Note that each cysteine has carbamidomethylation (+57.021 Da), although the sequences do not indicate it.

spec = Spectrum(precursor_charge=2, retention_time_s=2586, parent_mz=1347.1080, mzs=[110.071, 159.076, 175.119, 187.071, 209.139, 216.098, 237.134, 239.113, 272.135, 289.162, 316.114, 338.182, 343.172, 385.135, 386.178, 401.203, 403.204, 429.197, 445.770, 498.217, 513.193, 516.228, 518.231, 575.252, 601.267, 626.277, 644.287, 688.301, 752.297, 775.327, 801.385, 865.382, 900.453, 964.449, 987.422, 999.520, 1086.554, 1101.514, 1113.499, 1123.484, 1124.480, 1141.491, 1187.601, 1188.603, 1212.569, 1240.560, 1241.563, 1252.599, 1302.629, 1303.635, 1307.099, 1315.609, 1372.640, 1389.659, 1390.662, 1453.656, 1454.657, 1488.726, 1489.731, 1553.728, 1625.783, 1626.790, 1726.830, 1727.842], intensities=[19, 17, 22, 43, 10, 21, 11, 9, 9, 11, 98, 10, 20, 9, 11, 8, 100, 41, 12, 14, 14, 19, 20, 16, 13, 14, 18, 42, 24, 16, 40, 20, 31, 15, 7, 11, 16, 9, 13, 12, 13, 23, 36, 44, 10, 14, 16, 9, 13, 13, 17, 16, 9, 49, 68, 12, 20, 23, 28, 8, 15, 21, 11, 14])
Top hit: DAELSQMQTHVSDTSVVLSM[Oxidation]DNNR
Reliability: firm
Alternatives: nothing close
Mods: oxidation on M20
Theoretical neutral mass: 2692.2069 Da
Mass error: -2.0 ppm
Intensity explained: 89%
Bond coverage: 15 of 23
Neutral mass: 2692.201 Da
Residues whose order the peaks leave open: D1-A2, Q8-H10, S12-V16, S19-M20
Assignments:
403.204 → y_3
316.114 → b_3
1390.662 → y_13-CH4SO 13C
1389.659 → y_13-CH4SO
1188.603 → y_11-CH4SO 13C
187.071 → b_2
688.301 → y_6-CH4SO
429.197 → b_4
801.385 → y_7-CH4SO
1187.601 → y_11-CH4SO
900.453 → y_8-CH4SO
1489.731 → y_14-CH4SO 13C
752.297 → y_6
1488.726 → y_14-CH4SO
1141.491 → b_10
175.119 → y_1
216.098 → int. SQ
1626.790 → y_15-CH4SO 13C
1454.657 → y_13 13C
518.231 → y_4
865.382 → y_7
516.228 → b_5
110.071 → H immonium
644.287 → b_6
159.076 → a_2
775.327 → b_7
1086.554 → y_10-CH4SO
1241.563 → b_11 13C
964.449 → y_8
1625.783 → y_15-CH4SO
1240.560 → b_11
626.277 → b_6-H2O
1727.842 → y_16-CH4SO 13C
498.217 → b_5-H2O
1113.499 → a_10
1124.480 → b_10-H2O 13C
1303.635 → y_12-CH4SO 13C
1302.629 → y_12-CH4SO
601.267 → y_5-CH4SO
1453.656 → y_13
1123.484 → b_10-H2O
237.134 → int. HV
289.162 → y_2
386.178 → y_3-NH3
1726.830 → y_16-CH4SO
999.520 → y_9-CH4SO
209.139 → int. HV-CO
1212.569 → a_11
338.182 → int. THV
239.113 → int. TH
272.135 → y_2-NH3
401.203 → a_4

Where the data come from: Sample source (organism): Homo sapiens. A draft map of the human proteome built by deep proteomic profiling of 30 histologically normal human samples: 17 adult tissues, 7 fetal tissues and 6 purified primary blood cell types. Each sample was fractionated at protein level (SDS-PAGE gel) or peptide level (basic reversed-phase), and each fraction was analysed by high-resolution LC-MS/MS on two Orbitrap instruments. Experimental condition: clinical group: histologically normal; time: adult; material: esophagus; extract: SDS-PAGE gel protein fractionation; method: gel fractionation, LTQ Orbitrap Velos; fraction: 10. Fragmentation used: HCD.